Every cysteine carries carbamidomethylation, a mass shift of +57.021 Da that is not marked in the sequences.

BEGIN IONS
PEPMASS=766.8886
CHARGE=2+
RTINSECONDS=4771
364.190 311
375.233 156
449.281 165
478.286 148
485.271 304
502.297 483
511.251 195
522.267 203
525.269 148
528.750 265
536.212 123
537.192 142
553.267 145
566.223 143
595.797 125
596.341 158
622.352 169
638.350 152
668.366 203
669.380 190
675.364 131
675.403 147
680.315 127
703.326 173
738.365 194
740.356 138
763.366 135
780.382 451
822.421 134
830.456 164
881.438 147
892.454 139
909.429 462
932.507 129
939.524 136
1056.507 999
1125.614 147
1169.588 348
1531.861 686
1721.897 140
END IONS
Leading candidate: LSYLFEYDQLNK
How sure: probable, 90%
Mods: none; Precursor error: +4.4 ppm; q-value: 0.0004; Protein: Inositol-1,4,5-trisphosphate 5-phosphatase 1 (syj1, O43001); Protein positions: 761-772
Explained peaks: {"1056.507": "y8", "502.297": "y4", "909.429": "y7", "780.382": "y6", "1169.588": "y9", "364.190": "b3", "485.271": "y4-NH3", "528.750": "y8++", "511.251": "internal SYLF", "553.267": "internal YLFE", "763.366": "y6-NH3"}

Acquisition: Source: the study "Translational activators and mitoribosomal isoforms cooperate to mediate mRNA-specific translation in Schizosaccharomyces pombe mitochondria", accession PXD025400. The origin of the sample is Schizosaccharomyces pombe 927. The sample: material: mitochondria; extract: anti-cMyc immunoprecipitate. The digest was prepared with trypsin. Mass spectrometer: timsTOF Pro.